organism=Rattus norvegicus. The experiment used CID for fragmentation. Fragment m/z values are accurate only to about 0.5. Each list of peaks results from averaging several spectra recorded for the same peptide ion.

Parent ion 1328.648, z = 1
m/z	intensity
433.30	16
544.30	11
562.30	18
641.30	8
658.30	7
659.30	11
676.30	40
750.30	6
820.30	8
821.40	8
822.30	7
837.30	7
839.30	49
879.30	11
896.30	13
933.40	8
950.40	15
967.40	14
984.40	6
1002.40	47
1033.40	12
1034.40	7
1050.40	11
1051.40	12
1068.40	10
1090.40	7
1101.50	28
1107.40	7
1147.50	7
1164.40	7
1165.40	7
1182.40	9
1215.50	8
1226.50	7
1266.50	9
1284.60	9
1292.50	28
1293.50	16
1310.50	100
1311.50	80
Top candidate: INVYYNEATGGK
P(correct): 0.99
Theoretical neutral mass: 1327.6408 Da
Peak assignments:
433.30	16	y5
544.30	11	y6-18
562.30	18	y6
641.30	8	unknown
658.30	7	unknown
659.30	11	y7-17
676.30	40	y7
750.30	6	unknown
820.30	8	unknown
821.40	8	y8-18
822.30	7	unknown
837.30	7	unknown
839.30	49	y8
879.30	11	unknown
896.30	13	b7
933.40	8	unknown
950.40	15	unknown
967.40	14	b8
984.40	6	unknown
1002.40	47	y9
1033.40	12	unknown
1034.40	7	unknown
1050.40	11	b9-18
1051.40	12	unknown
1068.40	10	b9
1090.40	7	unknown
1101.50	28	y10
1107.40	7	b10-18
1147.50	7	unknown
1164.40	7	b11-18
1165.40	7	b11-18 isotope
1182.40	9	b11
1215.50	8	y11
1226.50	7	unknown
1266.50	9	unknown
1284.60	9	unknown
1292.50	28	unknown
1293.50	16	unknown
1310.50	100	precursor-18
1311.50	80	unknown